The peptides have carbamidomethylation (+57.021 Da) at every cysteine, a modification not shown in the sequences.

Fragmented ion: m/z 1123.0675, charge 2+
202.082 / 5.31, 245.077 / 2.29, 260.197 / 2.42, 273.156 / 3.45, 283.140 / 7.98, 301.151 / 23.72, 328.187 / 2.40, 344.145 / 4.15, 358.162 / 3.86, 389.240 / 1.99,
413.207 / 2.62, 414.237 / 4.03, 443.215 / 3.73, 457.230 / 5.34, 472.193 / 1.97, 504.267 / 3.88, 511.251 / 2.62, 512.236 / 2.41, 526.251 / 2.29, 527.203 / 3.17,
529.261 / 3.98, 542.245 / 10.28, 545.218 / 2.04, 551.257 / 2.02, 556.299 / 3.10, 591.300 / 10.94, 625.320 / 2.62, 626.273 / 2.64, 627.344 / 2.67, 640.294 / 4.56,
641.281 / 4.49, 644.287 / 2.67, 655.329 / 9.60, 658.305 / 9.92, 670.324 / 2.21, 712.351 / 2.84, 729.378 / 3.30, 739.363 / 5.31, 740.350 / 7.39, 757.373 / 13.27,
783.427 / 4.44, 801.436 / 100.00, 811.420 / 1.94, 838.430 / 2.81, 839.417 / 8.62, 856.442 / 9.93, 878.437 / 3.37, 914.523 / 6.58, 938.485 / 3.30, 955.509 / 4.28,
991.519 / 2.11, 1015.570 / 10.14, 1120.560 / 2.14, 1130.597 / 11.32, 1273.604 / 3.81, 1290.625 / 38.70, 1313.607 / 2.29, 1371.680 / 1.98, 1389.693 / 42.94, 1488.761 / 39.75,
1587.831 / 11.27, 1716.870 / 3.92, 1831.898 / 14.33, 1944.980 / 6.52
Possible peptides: {"NSVIDEVVVCDTIPLSDEIK": "99%"}
Mass error: +0.4 ppm; Bonds covered: 16 of 19; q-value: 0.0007; From protein: Ribose-phosphate pyrophosphokinase (prs, A0A0P8J226); Neutral mass: 2244.120 Da; Order not shown by the fragments: N1-S2, P14-L15, I19-K20
Assignments: 801.436 = y7; 1389.693 = y12; 1488.761 = y13; 1290.625 = y11; 301.151 = b3; 1831.898 = y16; 757.373 = b7; 1130.597 = y10; 1587.831 = y14; 591.300 = y5; 542.245 = int(PLSDE); 1015.570 = y9; 856.442 = b8; 658.305 = b6; 655.329 = int(PLSDEI); 839.417 = b8-NH3; 283.140 = b3-H2O; 740.350 = b7-NH3; 914.523 = y8; 1944.980 = y17; 457.230 = int(VIDE); 202.082 = b2; 739.363 = b7-H2O; 640.294 = b6-H2O; 641.281 = b6-NH3; 783.427 = y7-H2O; 955.509 = b9; 344.145 = int(DEV); 414.237 = b4; 529.261 = b5; 1716.870 = y15; 504.267 = y4; 358.162 = int(IDE); 1273.604 = y11-NH3; 443.215 = int(DEVV); 273.156 = a3; 938.485 = b9-NH3; 729.378 = a7; 838.430 = b8-H2O; 511.251 = b5-H2O; 260.197 = y2; 512.236 = b5-NH3; 328.187 = int(VID); 1313.607 = b12-H2O; 245.077 = int(DE); 389.240 = y3; 1371.680 = y12-H2O

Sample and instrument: The sample comes from Enterobacter cloacae. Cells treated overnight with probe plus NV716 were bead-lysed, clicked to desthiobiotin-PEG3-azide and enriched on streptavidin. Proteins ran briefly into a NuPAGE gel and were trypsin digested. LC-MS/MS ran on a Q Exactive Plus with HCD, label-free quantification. Conditions of this sample: strain: ATCC 23355; material: cell lysate; extract: streptavidin enrichment of click-labelled proteins. Protease: trypsin. MS instrument: Q Exactive Plus. Fragment m/z values are singly charged equivalents where a charge could be assigned, and as recorded otherwise.